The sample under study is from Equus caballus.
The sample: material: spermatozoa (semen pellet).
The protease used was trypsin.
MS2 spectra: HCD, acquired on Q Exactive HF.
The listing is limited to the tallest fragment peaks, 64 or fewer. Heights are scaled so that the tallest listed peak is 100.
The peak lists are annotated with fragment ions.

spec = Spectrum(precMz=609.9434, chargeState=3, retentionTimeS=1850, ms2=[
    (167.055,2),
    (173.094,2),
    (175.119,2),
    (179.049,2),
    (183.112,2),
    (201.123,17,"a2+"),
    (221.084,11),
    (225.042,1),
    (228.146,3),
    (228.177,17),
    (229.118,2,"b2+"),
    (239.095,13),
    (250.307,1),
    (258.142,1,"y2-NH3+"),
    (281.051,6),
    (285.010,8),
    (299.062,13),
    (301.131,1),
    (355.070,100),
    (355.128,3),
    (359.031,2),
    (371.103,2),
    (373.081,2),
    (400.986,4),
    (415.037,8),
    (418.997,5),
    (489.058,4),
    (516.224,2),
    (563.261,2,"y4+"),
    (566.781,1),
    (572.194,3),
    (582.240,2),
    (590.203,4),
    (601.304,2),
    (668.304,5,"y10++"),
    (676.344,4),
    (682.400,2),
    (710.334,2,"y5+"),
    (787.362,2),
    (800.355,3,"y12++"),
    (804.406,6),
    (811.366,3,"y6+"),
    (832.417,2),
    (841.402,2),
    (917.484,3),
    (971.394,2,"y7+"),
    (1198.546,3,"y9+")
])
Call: DITYHNIC[+57.0215]TFC[+57.0215]QQK (prob. 90%)
Modified residues: carbamidomethylation on C8 and carbamidomethylation on C11; Molecular formula: C78H118N22O25S2; Intensity explained: 14%; Protein's organism: Equus caballus